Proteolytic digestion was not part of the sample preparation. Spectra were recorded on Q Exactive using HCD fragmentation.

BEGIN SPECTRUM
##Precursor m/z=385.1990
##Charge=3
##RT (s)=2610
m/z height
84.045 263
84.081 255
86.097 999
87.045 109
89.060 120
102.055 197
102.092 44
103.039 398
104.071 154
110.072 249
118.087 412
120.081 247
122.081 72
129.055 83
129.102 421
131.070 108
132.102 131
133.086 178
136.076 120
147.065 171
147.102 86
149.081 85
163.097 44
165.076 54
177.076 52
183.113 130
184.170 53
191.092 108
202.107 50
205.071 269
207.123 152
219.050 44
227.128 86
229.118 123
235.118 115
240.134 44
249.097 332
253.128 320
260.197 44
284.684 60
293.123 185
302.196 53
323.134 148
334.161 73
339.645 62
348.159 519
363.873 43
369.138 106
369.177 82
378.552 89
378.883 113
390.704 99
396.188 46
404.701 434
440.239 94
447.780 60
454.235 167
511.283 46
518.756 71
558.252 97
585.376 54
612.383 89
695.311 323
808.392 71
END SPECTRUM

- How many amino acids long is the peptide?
  Peptide length = 10 residues.

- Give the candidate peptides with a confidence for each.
  KENDAHLVEV 0.99

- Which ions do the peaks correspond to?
  immonium E-H2O 84.045
immonium K-NH3 84.081
immonium L/I 86.097
immonium E 102.055
immonium H 110.072
y1+ 118.087
y2-H2O+ 229.118
b2-H2O+ 240.134
b6-NH3++ 339.645
b6++ 348.159
b7-NH3++ 396.188
b7++ 404.701
b8++ 454.235
b9++ 518.756
b5+ 558.252
b6+ 695.311
b7+ 808.392

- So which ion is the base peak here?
  The identity of the m/z 86.097 peak is immonium L/I: the immonium ion of leucine or isoleucine.

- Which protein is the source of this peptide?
  Tropomodulin-3 (TMOD3, Q9NYL9), residues 194 to 203.

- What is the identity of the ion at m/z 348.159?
  Ion: b6++. m/z: 348.159. Corresponds to the first 6 residues (KENDAH), charge 2+.